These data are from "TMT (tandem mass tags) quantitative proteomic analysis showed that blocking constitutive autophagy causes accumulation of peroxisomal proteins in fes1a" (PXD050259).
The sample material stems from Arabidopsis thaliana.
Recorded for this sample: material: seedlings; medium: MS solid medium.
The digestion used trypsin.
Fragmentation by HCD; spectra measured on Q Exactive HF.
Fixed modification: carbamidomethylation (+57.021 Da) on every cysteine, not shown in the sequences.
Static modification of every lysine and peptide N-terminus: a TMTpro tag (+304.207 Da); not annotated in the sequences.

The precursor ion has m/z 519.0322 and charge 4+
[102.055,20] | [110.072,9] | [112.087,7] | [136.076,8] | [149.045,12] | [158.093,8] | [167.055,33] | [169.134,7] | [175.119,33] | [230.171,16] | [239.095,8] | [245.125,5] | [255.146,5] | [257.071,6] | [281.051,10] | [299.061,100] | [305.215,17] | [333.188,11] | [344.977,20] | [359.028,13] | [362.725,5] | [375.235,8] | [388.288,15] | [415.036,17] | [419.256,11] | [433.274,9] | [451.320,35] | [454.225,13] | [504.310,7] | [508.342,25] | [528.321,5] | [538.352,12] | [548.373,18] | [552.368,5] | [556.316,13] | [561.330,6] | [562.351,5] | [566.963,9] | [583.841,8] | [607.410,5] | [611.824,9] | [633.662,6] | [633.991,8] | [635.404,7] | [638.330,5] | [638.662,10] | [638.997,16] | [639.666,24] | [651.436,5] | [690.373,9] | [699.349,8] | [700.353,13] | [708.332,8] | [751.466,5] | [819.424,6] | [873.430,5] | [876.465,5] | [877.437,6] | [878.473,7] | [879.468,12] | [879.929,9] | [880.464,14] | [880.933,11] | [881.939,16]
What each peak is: 175.119 = y1, 375.235 = y3, 583.841 = y7 2+, 454.225 = b5 2+, 566.963 = b9 3+, 158.093 = y1-NH3, 245.125 = y2-NH3, 102.055 = E immonium, 112.087 = R-NH3 immonium, 305.215 = intact tag
Likeliest peptide: SRDEDTEKEISR
Chance of being right: 0.90
Modified residues: only the fixed ones
Elemental formula: C73[13C]14H147N21[15N]4O32
Theoretical neutral mass: 2072.0995 Da
Mass error: +0.1 ppm
Intensity explained: 16%
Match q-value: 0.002
Observed mass: 2072.100 Da